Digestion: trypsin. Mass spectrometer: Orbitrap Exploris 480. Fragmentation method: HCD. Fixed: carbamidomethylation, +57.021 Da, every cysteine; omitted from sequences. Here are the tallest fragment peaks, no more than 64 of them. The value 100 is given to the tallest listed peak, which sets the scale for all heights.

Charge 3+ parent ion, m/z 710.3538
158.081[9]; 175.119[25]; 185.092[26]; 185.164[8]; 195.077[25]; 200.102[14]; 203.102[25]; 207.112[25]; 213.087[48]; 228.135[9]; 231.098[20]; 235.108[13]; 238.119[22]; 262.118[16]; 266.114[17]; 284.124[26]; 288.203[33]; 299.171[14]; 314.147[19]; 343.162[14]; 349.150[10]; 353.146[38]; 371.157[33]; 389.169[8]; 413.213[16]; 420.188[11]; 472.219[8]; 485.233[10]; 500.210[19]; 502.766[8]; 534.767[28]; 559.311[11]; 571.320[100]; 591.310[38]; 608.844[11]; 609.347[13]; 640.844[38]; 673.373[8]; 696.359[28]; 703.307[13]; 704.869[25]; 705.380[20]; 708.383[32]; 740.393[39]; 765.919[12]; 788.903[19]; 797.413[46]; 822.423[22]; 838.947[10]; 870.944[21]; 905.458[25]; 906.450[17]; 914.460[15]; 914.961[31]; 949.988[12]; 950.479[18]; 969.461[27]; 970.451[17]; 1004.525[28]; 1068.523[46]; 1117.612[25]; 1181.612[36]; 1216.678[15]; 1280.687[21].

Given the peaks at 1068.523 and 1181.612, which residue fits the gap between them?
The spacing comes out at 113.089. That corresponds to leucine or isoleucine (L/I), residue mass 113.084.

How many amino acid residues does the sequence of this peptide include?
19 amino acid residues.

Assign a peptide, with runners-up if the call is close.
{"ETASFNAQVIVM[Oxidation]NHPGEIR": "99%"}

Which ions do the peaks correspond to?
175.119 y1+, 288.203 y2+, 571.320 y5+, 708.383 y6+, 822.423 y7+, 969.461 y8+, 485.233 y8++, 1068.523 y9+, 534.767 y9++, 1181.612 y10+, 591.310 y10++, 1280.687 y11+, 640.844 y11++, 704.869 y12++, 740.393 y13++, 797.413 y14++, 870.944 y15++, 914.460 y16++, 949.988 y17++, 231.098 b2+, 389.169 b4+, 1004.525 y9-CH4SO+, 502.766 y9-CH4SO++, 1117.612 y10-CH4SO+, 559.311 y10-CH4SO++, 1216.678 y11-CH4SO+, 608.844 y11-CH4SO++, 696.359 y12-NH3++, 788.903 y14-NH3++, 838.947 y15-CH4SO++, 905.458 y16-H2O++, 213.087 b2-H2O+, 284.124 b3-H2O+, 371.157 b4-H2O+, 703.307 b7-H2O+, 203.102 a2+, 200.102 int. AQ, 207.112 int. SF-CO, 228.135 int. QV, 235.108 int. SF, 262.118 int. FN, 299.171 int. AQV, 314.147 int. NAQ, 349.150 int. SFN, 413.213 int. NAQV, 420.188 int. ASFN, 609.347 y11-CH4SO++ isotope, 914.961 y16++ isotope